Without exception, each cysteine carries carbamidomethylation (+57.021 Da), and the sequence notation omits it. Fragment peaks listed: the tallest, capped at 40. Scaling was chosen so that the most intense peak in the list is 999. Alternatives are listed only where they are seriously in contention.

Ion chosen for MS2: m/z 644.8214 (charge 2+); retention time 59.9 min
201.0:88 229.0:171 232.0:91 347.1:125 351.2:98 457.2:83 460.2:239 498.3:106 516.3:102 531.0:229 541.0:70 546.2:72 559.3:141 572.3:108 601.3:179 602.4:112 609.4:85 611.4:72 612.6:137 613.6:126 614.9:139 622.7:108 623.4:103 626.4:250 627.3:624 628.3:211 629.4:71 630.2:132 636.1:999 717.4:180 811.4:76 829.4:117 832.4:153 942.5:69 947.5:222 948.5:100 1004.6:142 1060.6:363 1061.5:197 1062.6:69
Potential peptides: {"VELDDGTVIDGR": "99%"}
Modified residues: none | Formula: C53H89N15O22 | Precursor mass error: -1.9 ppm | Explained intensity: 59% | Cleavages seen: 8 of 11 | Protein: Ribonuclease Z (rnz, A0A7W0BWF6) | Location: 183-194 | Neutral mass: 1287.628 Da | Residues the ladder does not order: V1-E2, G6-T7, G11-R12
Assignments:
a2 201.0
b2 229.0
y2 232.0
y3 347.1
b4 457.2
y4 460.2
y10++ 531.0
y5 559.3
b5 572.3
a6 601.3
b6-H2O 611.4
precursor-H2O++ 636.1
y7 717.4
b8-H2O 811.4
b8 829.4
y8 832.4
b9 942.5
y9 947.5
y9 M+1 948.5
y10 1060.6
y10 M+1 1061.5

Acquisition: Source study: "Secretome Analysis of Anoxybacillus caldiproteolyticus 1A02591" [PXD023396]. Sample: Thermaerobacillus caldiproteolyticus. Sample conditions: strain: 1A02591; material: culture supernatant (secretome); medium: casein medium (0.3% casein, 0.2% yeast extract, artificial seawater, pH 7.5); time: 12 h growth at 55°C; extract: TCA/acetone precipitated proteins, trypsin digest; genome: JAEILW000000000. Enzyme: trypsin. Acquired on LTQ Orbitrap Elite with CID. Fragment masses are of low resolution, good to about 0.5 m/z.